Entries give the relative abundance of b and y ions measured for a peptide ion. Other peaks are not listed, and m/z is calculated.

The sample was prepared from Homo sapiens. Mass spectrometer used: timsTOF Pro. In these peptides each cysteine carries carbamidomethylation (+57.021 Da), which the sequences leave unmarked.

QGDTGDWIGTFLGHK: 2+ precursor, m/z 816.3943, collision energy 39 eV
284.172 22 (y2)
301.114 39 (b3)
341.193 33 (y3)
402.162 30 (b4)
454.277 54 (y4)
459.183 4 (b5)
574.210 50 (b6)
601.346 36 (y5)
702.393 44 (y6)
759.415 100 (y7)
760.290 26 (b7)
872.499 57 (y8)
873.374 20 (b8)
930.395 16 (b9)
1031.443 19 (b10)
1058.578 9 (y9)
1178.511 20 (b11)
1230.627 10 (y11)
1331.674 11 (y12)
1348.617 19 (b13)

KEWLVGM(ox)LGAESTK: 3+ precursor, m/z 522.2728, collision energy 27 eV
248.160 45 (y2)
335.193 45 (y3)
426.710 45 (y8^2)
444.224 24 (b3)
464.235 80 (y4)
535.272 53 (y5)
557.308 46 (b4)
592.294 69 (y6)
656.377 13 (b5)
705.378 100 (y7)
713.398 71 (b6)
852.413 5 (y8)
860.433 40 (b7)
909.435 15 (y9)
1008.503 18 (y10)
1030.539 15 (b9)

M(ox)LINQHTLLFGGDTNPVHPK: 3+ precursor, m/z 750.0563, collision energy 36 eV
244.166 23 (y2)
261.127 27 (b2)
374.211 30 (b3)
377.189 16 (b6^2)
381.224 62 (y3)
427.713 27 (b7^2)
480.293 15 (y4)
482.746 23 (y9^2)
484.255 53 (b8^2)
540.797 47 (b9^2)
577.346 100 (y5)
584.791 38 (y11^2)
616.312 11 (b5)
641.333 27 (y12^2)
642.842 21 (b11^2)
671.353 11 (b12^2)
691.389 34 (y6)
697.875 21 (y13^2)
728.866 20 (b13^2)
753.371 12 (b6)
779.390 14 (b14^2)
792.436 30 (y7)
816.928 38 (y15^2)
836.412 11 (b15^2)
854.419 25 (b7)
907.463 12 (y8)
937.979 21 (y17^2)
964.485 11 (y9)
967.503 37 (b8)
994.521 21 (y18^2)
1003.002 23 (b18^2)
1021.506 25 (y10)
1051.063 40 (y19^2)
1080.587 31 (b9)
1168.575 21 (y11)
1227.655 10 (b10)
1281.659 9 (y12)
1495.790 16 (y14)

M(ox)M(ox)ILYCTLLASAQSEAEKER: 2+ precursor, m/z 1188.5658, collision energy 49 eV
295.078 65 (b2)
304.162 76 (y2)
408.162 100 (b3)
432.257 62 (y3)
521.246 46 (b4)
561.299 47 (y4)
632.336 12 (y5)
684.310 22 (b5)
761.379 48 (y6)
844.340 28 (b6)
848.411 65 (y7)
945.388 11 (b7)
976.469 11 (y8)
1047.506 10 (y9)
1058.472 67 (b8)
1134.539 36 (y10)
1171.556 26 (b9)
1205.576 19 (y11)
1318.660 44 (y12)
1431.744 21 (y13)
1532.792 26 (y14)

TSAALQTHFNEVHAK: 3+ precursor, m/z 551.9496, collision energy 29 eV
355.209 86 (y3)
454.277 68 (y4)
491.249 27 (y8^2)
541.773 100 (y9^2)
583.320 44 (y5)
605.802 69 (y10^2)
662.344 41 (y11^2)
697.862 61 (y12^2)
733.381 61 (y13^2)
776.897 82 (y14^2)
844.431 34 (y7)
981.490 48 (y8)
1071.522 26 (b10)
1210.596 28 (y10)